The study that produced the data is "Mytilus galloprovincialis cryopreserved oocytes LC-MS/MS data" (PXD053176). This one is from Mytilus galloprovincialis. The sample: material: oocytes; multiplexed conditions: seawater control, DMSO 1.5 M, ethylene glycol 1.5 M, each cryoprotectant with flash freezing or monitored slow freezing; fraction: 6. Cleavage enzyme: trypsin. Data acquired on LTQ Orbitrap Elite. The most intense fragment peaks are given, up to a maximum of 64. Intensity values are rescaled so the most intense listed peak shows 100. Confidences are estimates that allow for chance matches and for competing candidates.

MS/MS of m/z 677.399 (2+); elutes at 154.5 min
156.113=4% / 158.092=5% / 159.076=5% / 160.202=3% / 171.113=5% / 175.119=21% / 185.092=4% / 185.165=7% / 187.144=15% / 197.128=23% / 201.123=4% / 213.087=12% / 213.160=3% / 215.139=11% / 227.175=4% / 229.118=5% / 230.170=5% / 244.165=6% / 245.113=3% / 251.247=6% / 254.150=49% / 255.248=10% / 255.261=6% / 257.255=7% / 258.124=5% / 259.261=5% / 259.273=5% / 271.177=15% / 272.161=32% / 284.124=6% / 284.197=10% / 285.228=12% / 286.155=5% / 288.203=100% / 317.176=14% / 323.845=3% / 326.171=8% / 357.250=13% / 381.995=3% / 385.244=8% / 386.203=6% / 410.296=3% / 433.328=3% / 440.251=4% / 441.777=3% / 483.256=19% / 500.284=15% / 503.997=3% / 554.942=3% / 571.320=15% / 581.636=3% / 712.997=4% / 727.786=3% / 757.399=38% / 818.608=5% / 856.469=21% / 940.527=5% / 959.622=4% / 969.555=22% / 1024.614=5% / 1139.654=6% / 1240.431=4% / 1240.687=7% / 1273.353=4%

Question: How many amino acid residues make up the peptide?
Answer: 12 residues in total.

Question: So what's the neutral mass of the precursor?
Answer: In daltons, 1352.783, from (m/z − 1.00728) × 2.

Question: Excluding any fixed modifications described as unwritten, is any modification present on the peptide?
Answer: No, none to report.

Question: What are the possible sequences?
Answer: ITGILVWAPDIR
Match probability: 99%

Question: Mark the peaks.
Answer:
* 175.119 = y1+
* 288.203 = y2+
* 500.284 = y4+
* 571.320 = y5+
* 757.399 = y6+
* 856.469 = y7+
* 969.555 = y8+
* 1139.654 = y10+
* 215.139 = b2+
* 272.161 = b3+
* 385.244 = b4+
* 158.092 = y1-NH3+
* 271.177 = y2-NH3+
* 386.203 = y3-NH3+
* 483.256 = y4-NH3+
* 197.128 = b2-H2O+
* 254.150 = b3-H2O+
* 187.144 = a2+
* 244.165 = a3+
* 357.250 = a4+
* 159.076 = int TG
* 171.113 = int GI
* 185.092 = int PD-CO
* 185.165 = int LV-CO
* 201.123 = int DI-CO
* 213.087 = int PD
* 213.160 = int LV
* 227.175 = int IL
* 229.118 = int DI
* 258.124 = int WA
* 284.124 = int APD
* 284.197 = int GIL
* 286.155 = int VW
* 326.171 = int PDI

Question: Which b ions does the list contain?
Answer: b2, b3 and b4.